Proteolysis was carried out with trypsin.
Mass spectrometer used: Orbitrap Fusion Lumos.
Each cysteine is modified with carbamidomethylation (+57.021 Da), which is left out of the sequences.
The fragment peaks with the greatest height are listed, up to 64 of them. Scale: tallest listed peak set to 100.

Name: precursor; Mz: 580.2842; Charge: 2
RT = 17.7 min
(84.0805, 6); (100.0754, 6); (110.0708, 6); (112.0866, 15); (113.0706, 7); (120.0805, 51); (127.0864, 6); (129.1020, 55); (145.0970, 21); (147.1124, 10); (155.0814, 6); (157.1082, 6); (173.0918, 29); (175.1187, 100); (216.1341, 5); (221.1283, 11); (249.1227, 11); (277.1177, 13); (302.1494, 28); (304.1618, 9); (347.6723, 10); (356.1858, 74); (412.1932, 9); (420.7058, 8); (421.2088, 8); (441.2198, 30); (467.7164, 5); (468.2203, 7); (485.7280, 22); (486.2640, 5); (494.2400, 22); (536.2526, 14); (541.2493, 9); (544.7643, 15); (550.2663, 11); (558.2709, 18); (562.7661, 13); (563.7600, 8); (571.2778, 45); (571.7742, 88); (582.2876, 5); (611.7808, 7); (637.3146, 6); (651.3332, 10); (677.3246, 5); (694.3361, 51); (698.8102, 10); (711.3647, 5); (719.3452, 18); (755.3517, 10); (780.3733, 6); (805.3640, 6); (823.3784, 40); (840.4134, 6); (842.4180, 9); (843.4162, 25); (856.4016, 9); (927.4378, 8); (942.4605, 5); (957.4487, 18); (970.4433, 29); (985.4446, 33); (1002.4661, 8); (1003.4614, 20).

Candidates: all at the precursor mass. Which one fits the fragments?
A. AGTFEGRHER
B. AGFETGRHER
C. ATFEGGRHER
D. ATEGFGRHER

Choice C (ATFEGGRHER). Matching b and y ions: 7 for A, 7 for B, 13 for C and 9 for D.

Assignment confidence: 0.99
Annotation: 175.1187 = y1 +R, 304.1618 = y2 +E, 441.2198 = y3 +H, 711.3647 = y6 +GGR, 356.1858 = y6^2+, 840.4134 = y7 +E, 420.7058 = y7^2+, 494.2400 = y8^2+ +F, 544.7643 = y9^2+ +T, 173.0918 = b2 +AT, 719.3452 = b7, 856.4016 = b8 +H, 985.4446 = b9 +E, 157.1082 = y1-H2O, 637.3146 = y5-NH3, 694.3361 = y6-NH3, 347.6723 = y6-NH3^2+, 823.3784 = y7-NH3, 412.1932 = y7-NH3^2+, 970.4433 = y8-NH3, 485.7280 = y8-NH3^2+, 536.2526 = y9-NH3^2+, 155.0814 = b2-H2O, 302.1494 = b3-H2O, 145.0970 = a2, 957.4487 = a9, 571.2778 = precursor-H2O^2+, 571.7742 = precursor-NH3^2+, 221.1283 = internal-TF-CO, 249.1227 = internal-TF, 277.1177 = internal-FE, 110.0708 = immonium H, 112.0866 = immonium R-NH3, 120.0805 = immonium F, 421.2088 = y7^2+ isotope